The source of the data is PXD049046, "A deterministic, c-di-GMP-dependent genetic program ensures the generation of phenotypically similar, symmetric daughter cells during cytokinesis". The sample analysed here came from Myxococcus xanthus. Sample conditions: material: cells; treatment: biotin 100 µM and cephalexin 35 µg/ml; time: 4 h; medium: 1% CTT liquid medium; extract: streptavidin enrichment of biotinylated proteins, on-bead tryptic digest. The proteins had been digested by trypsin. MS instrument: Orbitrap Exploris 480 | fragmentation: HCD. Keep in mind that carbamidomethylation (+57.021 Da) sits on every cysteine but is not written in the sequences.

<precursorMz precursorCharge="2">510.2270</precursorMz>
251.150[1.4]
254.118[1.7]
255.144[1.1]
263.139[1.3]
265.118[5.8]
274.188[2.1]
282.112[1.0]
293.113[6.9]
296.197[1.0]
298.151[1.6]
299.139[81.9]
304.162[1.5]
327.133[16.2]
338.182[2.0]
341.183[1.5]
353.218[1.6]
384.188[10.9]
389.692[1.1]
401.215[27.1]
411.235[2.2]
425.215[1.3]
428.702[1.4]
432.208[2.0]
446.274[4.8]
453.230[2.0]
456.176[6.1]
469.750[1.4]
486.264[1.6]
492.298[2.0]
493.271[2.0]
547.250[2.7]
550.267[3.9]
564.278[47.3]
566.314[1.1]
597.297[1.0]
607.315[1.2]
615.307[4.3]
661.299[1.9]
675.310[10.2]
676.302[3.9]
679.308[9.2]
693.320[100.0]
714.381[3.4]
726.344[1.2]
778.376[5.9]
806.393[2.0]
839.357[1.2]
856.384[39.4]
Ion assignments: y2+ +ER at 304.162, y3+ +P at 401.215, y4+ +Y at 564.278, y5+ +E at 693.320, y6+ +Y at 856.384, b2+ +YY at 327.133, b3+ +E at 456.176, y3-NH3+ at 384.188, y4-NH3+ at 547.250, y5-H2O+ at 675.310, y6-NH3+ at 839.357, a2+ at 299.139, internal-YE-CO at 265.118, internal-YE at 293.113
Sequences that fit:
1. YYEYPER: 99%
Mods: none | Chemical formula: C48H62N10O15 | Calculated monoisotopic mass: 1018.4396 Da | Matched intensity: 82% | Bonds covered: 5 of 6 | Order taken from the database: E6-R7